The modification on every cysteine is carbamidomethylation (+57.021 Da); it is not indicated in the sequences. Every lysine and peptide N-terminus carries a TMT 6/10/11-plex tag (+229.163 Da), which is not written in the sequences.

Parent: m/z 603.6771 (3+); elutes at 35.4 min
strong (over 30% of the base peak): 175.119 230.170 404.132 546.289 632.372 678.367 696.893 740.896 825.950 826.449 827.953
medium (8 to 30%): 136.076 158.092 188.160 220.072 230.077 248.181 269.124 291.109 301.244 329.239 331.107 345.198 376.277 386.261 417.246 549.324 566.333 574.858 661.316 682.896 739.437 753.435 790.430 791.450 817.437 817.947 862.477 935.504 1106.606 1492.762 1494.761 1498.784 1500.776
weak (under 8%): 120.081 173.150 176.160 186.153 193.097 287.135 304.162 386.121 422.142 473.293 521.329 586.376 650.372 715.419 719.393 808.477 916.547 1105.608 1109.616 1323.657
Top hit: VGYELKDEIER - secure, 99%
Modified residues: only the fixed ones; Calculated mass: 1808.0086 Da; Precursor mass error: +0.5 ppm; Bond coverage: 10 of 10; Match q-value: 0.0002; Protein's organism: Rattus norvegicus
Matched peaks:
imm(Y): 136.076
y1-NH3: 158.092
y1: 175.119
cleaved tag: 230.170
y2-NH3: 287.135
a1: 301.244
y2: 304.162
b1: 329.239
b2: 386.261
y3: 417.246
internal KD: 473.293
a3: 521.329
y4: 546.289
b3: 549.324
y7++: 566.333
b6++: 574.858
internal LKD: 586.376
b7++: 632.372
a4: 650.372
y5: 661.316
b4: 678.367
b8++: 696.893
internal ELKD: 715.419
y10++: 740.896
b9++: 753.435
b5: 791.450

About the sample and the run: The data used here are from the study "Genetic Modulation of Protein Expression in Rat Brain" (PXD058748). Derived from Rattus norvegicus. Recorded for this sample: material: whole brain. Digested with trypsin. MS/MS on Orbitrap Fusion, fragmentation by HCD.